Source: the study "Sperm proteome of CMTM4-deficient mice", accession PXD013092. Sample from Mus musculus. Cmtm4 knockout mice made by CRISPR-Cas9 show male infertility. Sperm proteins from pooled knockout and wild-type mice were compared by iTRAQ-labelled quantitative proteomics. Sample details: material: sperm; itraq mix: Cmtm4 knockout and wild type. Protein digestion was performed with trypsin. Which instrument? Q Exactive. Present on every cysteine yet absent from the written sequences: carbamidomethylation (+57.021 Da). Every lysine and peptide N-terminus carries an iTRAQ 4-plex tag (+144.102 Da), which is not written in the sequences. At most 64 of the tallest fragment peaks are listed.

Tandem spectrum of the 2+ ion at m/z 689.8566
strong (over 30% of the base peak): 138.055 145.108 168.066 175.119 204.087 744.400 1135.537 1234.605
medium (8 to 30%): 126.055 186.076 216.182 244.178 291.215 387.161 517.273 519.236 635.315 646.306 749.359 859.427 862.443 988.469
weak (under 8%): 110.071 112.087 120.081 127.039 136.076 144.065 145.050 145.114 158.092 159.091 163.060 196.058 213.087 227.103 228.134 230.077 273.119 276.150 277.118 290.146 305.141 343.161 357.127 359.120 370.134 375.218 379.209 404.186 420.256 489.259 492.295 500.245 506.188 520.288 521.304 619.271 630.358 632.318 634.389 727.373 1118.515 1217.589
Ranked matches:
1. VFEDNLLNDR (confidence 99%)
PTMs: only the fixed ones; Molecular formula: C57[13C]3H95N16[15N]O20; Mass error: -1.7 ppm; Bond coverage: 9 of 9; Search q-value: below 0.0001; Protein: Tubulin-specific chaperone D (Tbcd, Q8BYA0); Residues: 1032-1041; Protein's organism: Mus musculus
Fragment ions:
175.119: y1
1135.537: y9
145.108: whole tag
744.400: y6
749.359: b5
244.178: b1
859.427: y7
988.469: y8
216.182: a1
635.315: b4
862.443: b6
517.273: y4
387.161: y3-NH3
158.092: y1-NH3
520.288: b3
120.081: imm F
290.146: y2
630.358: y5
273.119: y2-NH3
343.161: internal-DNL
404.186: y3
230.077: internal-DN
727.373: y6-NH3
228.134: internal-NL
500.245: y4-NH3
1118.515: y9-NH3
359.120: internal-EDN
112.087: imm R-NH3
492.295: a3
506.188: internal-FEDN
277.118: internal-FE